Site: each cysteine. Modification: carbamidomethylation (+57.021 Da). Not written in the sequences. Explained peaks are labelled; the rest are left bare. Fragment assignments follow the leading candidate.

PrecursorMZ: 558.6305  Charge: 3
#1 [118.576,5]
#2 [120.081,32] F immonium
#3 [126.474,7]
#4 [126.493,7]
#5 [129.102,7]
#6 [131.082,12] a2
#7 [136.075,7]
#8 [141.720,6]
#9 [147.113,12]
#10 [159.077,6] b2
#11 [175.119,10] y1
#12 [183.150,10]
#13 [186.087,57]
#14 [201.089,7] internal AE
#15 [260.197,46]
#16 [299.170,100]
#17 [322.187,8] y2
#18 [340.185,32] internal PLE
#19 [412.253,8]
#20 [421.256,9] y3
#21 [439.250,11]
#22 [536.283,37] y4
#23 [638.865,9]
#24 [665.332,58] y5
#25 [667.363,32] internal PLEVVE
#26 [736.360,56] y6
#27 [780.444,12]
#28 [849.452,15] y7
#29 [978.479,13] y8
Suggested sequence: SAPLEVVELAEDVFR
Est. probability: 0.99
Mods: none; Molecular formula: C75H120N18O25; Theoretical neutral mass: 1672.8672 Da; Share of listed intensity explained: 52%; Backbone bonds with an ion: 9 of 14; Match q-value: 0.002; Protein match: F-box protein (SMACR_08440, A0A8S8ZHA0); Residues: 568-582; Organism: Sordaria macrospora; Precursor neutral mass: 1672.870 Da

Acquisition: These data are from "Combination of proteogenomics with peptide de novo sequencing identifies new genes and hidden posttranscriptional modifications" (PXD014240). The analysed material came from Sordaria macrospora. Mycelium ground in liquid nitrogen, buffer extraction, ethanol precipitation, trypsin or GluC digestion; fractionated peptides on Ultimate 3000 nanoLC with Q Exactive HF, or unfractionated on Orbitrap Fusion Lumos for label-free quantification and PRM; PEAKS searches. Experimental condition: strain: R19027 (wild type); genotype: wild type; genome: PRJNA391581; material: mycelium; time: 7 days; medium: BMM liquid medium; method: trypsin digestion, pH 8. Enzymatic digestion was performed using trypsin.